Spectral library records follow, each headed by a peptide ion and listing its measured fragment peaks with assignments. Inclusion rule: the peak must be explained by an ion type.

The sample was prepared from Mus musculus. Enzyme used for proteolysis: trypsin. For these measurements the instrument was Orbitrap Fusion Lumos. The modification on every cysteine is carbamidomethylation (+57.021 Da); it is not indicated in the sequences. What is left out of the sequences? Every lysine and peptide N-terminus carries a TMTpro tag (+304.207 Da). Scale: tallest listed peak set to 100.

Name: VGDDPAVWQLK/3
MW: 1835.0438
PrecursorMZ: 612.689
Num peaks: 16
159.091 37 immonium W
213.087 17 internal-DP
305.214 13 tag ion
404.283 8 b1
451.320 100 y1
564.404 57 y2
576.331 10 b3
675.435 14 y3-NH3
691.357 67 b4
692.461 10 y3
788.410 16 b5
831.452 9 a6
859.447 44 b6
878.540 8 y4
930.519 7 a7
958.514 23 b7
Assignment confidence: confident